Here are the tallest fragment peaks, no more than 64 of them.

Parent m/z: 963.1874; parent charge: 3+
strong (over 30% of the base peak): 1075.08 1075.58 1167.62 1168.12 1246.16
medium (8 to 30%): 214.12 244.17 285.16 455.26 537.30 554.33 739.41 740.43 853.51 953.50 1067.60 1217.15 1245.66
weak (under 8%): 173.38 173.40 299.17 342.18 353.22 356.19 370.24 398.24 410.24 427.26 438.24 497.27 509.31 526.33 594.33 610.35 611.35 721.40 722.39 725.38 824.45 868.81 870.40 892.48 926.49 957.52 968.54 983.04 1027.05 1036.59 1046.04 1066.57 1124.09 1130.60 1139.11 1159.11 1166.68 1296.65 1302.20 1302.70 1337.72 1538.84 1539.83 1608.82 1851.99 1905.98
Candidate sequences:
1. VNALGVGQPSIGQQGSDIVVDLPGVKDPK, 0.99
Calculated mass: 2886.5451 Da
Mass error: -1.6 ppm
Intensity explained: 87%
Bond coverage: 16 of 28
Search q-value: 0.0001
Protein's organism: Ferrimicrobium acidiphilum
Residues the ladder does not order: V1-N2, P9-S10, G12-Q14, G15-I18, P23-D27, P28-K29
Peaks accounted for: b12-H2O+ at 1075.58, y21++ at 1075.08, y23++ M+1 at 1168.12, y25++ M+1 at 1246.16, y23++ at 1167.62, y25++ at 1245.66, y2+ at 244.17, b3+ at 285.16, y7+ at 740.43, b8+ at 739.41, y8+ at 853.51, b5+ at 455.26, b6+ at 554.33, y10+ at 1067.60, b2+ at 214.12, y24++ at 1217.15, b6-NH3+ at 537.30, y26++ M+1 at 1302.70, y18++ at 926.49, y22-NH3++ at 1130.60, b5-NH3+ at 438.24, b8-NH3+ at 722.39, y9+ at 968.54, y11+ at 1166.68, b4+ at 398.24, y22++ at 1139.11, PGVKD internal at 497.27, y21-NH3++ at 1066.57, y26++ at 1302.20, GVGQ internal at 342.18, y23-NH3++ at 1159.11, b7+ at 611.35, b8-H2O+ at 721.40, NAL internal at 299.17, a4+ at 370.24, a6+ at 526.33, NALG internal at 356.19, b11+ at 1036.59, y18+ at 1851.99, prec-NH3+++ at 957.52, b7-NH3+ at 594.33, y15+ M+1 at 1539.83, y15+ at 1538.84, y27++ at 1337.72, y19++ at 983.04, y8++ at 427.26

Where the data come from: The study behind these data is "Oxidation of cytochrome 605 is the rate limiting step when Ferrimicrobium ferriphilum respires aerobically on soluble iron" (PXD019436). The biological material was derived from Ferrimicrobium acidiphilum DSM 19497. Sample conditions: run type: fraction series; strain: DSM 19497; material: cells; fraction: basic reverse phase fraction 11. Protein digestion was performed with trypsin. MS/MS on Orbitrap Fusion, fragmentation by HCD.